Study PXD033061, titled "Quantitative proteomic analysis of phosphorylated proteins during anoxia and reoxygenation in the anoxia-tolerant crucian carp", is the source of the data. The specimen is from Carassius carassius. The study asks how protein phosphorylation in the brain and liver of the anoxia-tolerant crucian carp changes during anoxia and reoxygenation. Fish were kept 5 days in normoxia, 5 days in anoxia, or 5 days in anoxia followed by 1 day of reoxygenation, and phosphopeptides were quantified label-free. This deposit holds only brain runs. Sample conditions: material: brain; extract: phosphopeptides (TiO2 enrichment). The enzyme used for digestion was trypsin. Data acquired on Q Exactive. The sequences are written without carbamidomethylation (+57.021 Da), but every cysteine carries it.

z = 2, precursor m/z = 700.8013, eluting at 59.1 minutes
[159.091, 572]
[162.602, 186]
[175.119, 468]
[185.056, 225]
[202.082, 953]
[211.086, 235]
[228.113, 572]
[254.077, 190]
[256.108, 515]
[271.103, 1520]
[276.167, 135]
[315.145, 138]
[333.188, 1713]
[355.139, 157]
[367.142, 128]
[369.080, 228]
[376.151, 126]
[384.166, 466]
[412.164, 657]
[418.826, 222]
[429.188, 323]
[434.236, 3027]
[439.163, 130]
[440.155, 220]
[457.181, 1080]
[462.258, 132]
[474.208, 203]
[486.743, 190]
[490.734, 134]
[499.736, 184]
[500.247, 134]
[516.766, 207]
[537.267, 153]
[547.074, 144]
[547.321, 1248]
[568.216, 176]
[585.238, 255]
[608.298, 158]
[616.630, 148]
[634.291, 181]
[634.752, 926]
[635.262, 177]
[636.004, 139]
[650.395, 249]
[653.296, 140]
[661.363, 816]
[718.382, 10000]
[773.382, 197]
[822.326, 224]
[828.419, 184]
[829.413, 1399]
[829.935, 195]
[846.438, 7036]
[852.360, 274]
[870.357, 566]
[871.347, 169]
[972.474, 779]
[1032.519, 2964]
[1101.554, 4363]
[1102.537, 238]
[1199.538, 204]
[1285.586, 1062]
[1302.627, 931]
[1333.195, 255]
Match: SNS(ph)WQGNITGTR (0.99)
Elemental formula: C54H86N19O23P
Calculated mass: 1399.5882 Da
Error: -0.1 ppm
Explained intensity: 67%
Observed mass: 1399.588 Da
Order taken from the database: S1-N2
Labelled peaks: 159.091 Imm-W | 175.119 y1 | 185.056 b2-NH3 | 202.082 b2 | 271.103 b3-H3PO4 | 276.167 y2 | 315.145 WQ internal | 333.188 y3 | 369.080 b3 | 434.236 y4 | 457.181 b4-H3PO4 | 516.766 y9^2 | 547.321 y5 | 585.238 b5-H3PO4 | 608.298 y11-H3PO4^2 | 661.363 y6 | 718.382 y7 | 829.413 y8-NH3 | 846.438 y8 | 1032.519 y9